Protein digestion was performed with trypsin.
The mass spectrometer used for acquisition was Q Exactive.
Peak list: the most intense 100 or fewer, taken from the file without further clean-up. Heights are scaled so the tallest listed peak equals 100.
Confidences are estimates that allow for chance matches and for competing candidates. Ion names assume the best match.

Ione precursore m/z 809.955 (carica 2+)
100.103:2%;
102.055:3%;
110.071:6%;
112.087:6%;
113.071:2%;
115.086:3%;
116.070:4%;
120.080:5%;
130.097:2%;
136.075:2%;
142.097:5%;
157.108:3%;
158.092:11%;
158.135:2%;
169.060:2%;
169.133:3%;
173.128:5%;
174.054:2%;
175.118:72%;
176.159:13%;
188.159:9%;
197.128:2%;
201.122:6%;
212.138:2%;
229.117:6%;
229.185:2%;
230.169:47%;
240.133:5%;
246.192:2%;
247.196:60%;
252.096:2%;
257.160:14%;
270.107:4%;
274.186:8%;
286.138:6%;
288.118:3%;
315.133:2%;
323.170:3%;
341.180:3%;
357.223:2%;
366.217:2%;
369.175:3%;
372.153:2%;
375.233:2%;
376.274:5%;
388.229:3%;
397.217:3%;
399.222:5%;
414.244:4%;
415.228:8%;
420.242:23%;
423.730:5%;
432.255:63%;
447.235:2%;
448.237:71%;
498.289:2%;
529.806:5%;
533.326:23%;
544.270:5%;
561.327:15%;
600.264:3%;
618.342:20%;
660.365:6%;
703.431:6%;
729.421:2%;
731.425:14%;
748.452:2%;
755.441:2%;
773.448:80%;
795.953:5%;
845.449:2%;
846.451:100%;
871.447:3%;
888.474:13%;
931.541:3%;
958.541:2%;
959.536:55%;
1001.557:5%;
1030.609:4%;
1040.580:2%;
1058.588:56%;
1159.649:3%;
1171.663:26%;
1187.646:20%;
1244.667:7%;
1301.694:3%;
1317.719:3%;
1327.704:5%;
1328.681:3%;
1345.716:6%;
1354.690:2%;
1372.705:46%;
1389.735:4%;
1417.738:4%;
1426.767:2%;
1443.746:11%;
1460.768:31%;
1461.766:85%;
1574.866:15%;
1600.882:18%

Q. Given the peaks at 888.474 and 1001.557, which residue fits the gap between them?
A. Here the gap is 113.083, a match for leucine or isoleucine (L/I) with its residue mass of 113.084.

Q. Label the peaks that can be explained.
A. 175.12: y1 +R, 274.19: y2 +V, 375.23: y3 +T, 432.26: y4 +G, 660.37: y6 +VE, 773.45: y7 +L, 888.47: y8 +D, 1001.56: y9 +L, 1171.66: y11 +IG, 448.24: b1 +[+229.1629]-W[+31.9898], 561.33: b2 +I, 618.34: b3 +G, 731.43: b4 +L, 846.45: b5 +D, 959.54: b6 +L, 1187.65: b8 +VE, 1244.67: b9 +G, 1345.72: b10 +T, 157.11: y1-H2O, 158.09: y1-NH3, 257.16: y2-NH3, 357.22: y3-H2O, 414.24: y4-H2O, 415.23: y4-NH3, 544.27: y5-NH3, 755.44: y7-H2O, 871.45: y8-NH3, 1327.70: b10-H2O, 1426.77: b11-H2O, 420.24: a1, 533.33: a2, 703.43: a4, 931.54: a6, 1159.65: a8, 1317.72: a10, 173.13: int TV-CO, 201.12: int TV, 229.12: int LD, 270.11: int EGT-H2O, 286.14: int GLD, 288.12: int EGT, 399.22: int IGLD, 102.06: immonium E, 112.09: immonium R-NH3, 230.17: intact tag

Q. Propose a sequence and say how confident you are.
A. {"[+229.1629]-W[+31.9898]IGLDLVEGTVR": "probable"}

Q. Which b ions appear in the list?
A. b1, b2, b3, b4, b5, b6, b8, b9 and b10.